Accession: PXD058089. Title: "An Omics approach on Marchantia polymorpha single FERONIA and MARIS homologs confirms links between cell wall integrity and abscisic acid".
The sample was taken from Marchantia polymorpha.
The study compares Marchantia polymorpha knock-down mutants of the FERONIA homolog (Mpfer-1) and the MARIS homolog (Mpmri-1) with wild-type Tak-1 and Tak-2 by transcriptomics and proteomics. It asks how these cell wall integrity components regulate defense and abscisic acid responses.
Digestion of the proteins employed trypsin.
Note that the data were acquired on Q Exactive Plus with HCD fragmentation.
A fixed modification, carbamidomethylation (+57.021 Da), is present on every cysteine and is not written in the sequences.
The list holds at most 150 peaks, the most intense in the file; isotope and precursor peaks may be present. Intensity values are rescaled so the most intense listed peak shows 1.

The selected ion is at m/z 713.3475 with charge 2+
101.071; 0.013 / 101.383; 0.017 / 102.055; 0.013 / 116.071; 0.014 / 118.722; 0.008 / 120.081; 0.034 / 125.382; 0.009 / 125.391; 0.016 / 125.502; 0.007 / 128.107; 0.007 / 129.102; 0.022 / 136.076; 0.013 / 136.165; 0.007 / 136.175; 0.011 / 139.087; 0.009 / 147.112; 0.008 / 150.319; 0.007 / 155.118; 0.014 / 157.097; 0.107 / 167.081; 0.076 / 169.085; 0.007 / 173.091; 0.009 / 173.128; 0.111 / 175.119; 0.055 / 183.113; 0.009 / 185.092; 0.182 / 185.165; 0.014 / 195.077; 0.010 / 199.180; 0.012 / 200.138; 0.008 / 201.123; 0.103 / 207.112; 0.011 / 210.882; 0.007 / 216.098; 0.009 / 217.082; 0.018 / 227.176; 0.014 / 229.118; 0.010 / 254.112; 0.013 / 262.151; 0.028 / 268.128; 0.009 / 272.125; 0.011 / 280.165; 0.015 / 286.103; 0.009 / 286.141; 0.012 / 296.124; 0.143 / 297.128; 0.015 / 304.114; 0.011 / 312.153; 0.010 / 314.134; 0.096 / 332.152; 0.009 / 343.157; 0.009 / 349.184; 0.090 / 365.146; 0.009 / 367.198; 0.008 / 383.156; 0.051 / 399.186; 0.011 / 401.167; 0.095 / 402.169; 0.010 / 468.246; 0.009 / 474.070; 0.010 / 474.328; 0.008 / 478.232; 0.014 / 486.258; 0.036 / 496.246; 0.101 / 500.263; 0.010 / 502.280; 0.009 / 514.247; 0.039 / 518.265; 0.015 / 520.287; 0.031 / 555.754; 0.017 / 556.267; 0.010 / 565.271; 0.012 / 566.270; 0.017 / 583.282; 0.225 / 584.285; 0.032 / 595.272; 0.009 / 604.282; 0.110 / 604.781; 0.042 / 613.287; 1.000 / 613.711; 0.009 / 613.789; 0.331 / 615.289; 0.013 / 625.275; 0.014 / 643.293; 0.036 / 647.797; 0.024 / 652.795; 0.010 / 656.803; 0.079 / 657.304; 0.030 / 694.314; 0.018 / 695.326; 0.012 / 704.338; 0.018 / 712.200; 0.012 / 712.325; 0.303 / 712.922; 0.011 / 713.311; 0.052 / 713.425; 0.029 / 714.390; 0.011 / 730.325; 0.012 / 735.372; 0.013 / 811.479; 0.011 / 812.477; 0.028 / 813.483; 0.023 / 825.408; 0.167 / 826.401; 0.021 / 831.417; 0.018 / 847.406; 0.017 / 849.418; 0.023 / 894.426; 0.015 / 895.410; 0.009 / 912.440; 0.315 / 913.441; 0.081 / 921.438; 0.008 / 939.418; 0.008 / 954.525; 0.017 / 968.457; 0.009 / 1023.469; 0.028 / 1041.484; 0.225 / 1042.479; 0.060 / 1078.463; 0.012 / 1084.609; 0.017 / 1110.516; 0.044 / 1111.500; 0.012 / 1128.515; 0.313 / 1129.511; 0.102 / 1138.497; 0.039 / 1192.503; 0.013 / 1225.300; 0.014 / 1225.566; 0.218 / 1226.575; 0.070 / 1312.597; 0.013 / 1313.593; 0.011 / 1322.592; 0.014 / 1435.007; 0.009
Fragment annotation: 175.119 -> y1 | 262.151 -> y2 | 349.184 -> y3 | 496.246 -> y4 | 583.282 -> y5 | 825.408 -> y7 | 912.440 -> y8 | 1041.484 -> y9 | 1128.515 -> y10 | 1225.566 -> y11 | 613.287 -> y11^2 | 1312.597 -> y12 | 656.803 -> y12^2 | 201.123 -> b2 | 514.247 -> b5 | 332.152 -> y3-NH3 | 565.271 -> y5-H2O | 694.314 -> y6-H2O | 894.426 -> y8-H2O | 895.410 -> y8-NH3 | 1023.469 -> y9-H2O | 555.754 -> y10-H2O^2 | 604.282 -> y11-H2O^2 | 647.797 -> y12-H2O^2 | 183.113 -> b2-H2O | 280.165 -> b3-H2O | 367.198 -> b4-H2O | 173.128 -> a2 | 486.258 -> a5 | 704.338 -> precursor-H2O^2 | 157.097 -> int. SP-CO | 167.081 -> int. SP-H2O | 185.092 -> int. SP | 217.082 -> int. SE | 254.112 -> int. SPS-H2O | 272.125 -> int. SPS | 286.103 -> int. SES-H2O | 296.124 -> int. PSE-H2O | 304.114 -> int. SES | 314.134 -> int. PSE | 401.167 -> int. SPSE | 643.293 -> int. PSESLE | 102.055 -> immonium E | 120.081 -> immonium F | 297.128 -> int. PSE-H2O iso1 | 402.169 -> int. SPSE iso1 | 584.285 -> y5 iso1 | 604.781 -> y11-H2O^2 iso1 | 613.789 -> y11^2 iso1 | 657.304 -> y12^2 iso1 | 913.441 -> y8 iso1 | 1042.479 -> y9 iso1 | 1129.511 -> y10 iso1 | 1226.575 -> y11 iso1 | 1313.593 -> y12 iso1
Putative IDs:
1) LSPSESLESFSSR - 99%
Modifications: none | Molecular formula: C60H96N16O24 | Theoretical neutral mass: 1424.6783 Da | Precursor mass error: +1.5 ppm | Intensity explained: 78% | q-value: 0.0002 | Taxon: Marchantia polymorpha | Measured neutral mass: 1424.680 Da